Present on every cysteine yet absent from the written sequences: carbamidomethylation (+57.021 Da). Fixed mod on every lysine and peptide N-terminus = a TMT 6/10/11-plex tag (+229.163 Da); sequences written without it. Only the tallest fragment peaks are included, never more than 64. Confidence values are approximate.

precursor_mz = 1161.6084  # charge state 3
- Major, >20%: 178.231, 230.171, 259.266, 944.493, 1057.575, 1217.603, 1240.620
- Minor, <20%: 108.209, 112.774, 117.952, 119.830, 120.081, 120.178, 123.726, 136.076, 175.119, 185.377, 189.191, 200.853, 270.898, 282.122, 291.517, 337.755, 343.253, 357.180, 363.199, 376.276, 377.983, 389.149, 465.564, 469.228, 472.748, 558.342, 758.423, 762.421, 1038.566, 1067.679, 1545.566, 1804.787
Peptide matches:
1) ISQAEGEICIDSVAQIVTVSDYIGQTITSR | 90%
Modified residues: only the fixed ones
Elemental formula: C146[13C]4H249N38[15N]O53S
Organism: Bacillus subtilis
Annotation:
m/z 136.076: immonium Y
m/z 175.119: y(1)+
m/z 230.171: intact tag
m/z 343.253: b(1)+
m/z 363.199: y(3)+
m/z 389.149: CID internal
m/z 558.342: b(3)+
m/z 758.423: b(5)+
m/z 762.421: y(7)+
m/z 944.493: b(7)+
m/z 1038.566: y(9)+
m/z 1057.575: b(8)+
m/z 1217.603: b(9)+
m/z 1240.620: y(11)+

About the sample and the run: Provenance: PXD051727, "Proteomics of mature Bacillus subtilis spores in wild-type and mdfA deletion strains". organism=Bacillus subtilis PY79. Sample details: strain: PY79; material: mature spores; extract: high pH reversed-phase peptide fraction; fraction: 4. Peptides were produced with trypsin as the protease. The measurements were made on Orbitrap Fusion.